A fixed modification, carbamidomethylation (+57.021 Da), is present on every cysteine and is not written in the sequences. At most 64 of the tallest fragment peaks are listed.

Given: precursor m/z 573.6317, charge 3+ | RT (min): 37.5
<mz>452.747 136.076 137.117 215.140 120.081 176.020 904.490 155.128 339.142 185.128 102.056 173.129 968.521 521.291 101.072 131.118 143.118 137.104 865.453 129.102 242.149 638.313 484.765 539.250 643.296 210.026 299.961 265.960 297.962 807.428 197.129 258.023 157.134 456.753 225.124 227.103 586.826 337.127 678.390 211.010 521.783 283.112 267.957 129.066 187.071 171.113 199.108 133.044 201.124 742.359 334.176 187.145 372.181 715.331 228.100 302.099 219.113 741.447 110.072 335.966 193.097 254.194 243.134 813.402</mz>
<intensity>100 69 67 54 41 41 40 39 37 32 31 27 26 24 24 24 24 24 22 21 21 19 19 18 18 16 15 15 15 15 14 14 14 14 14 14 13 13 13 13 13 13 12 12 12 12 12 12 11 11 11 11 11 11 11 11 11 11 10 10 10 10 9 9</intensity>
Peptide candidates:
* LQAQQDAVNIVCHSK(+8.01) [0.70]
Neutral mass: 1717.873 Da
What each peak is: 137.117 y1-H2O, 155.128 y1, 101.072 imm(Q), 865.453 y7, 242.149 b2, 638.313 y5, 539.250 y4, 225.124 b2-NH3, 133.044 imm(C(cam)), 110.072 imm(H)

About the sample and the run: Sample details: organism: Homo sapiens; hepatitis C virus; strain: Huh7.5; material: cell lysate streptavidin pull-down; extract: biotinylated proteins, streptavidin enrichment, in-gel trypsin digest. Proteolytic enzyme: trypsin. Fragment spectra were generated by HCD and measured on Q Exactive.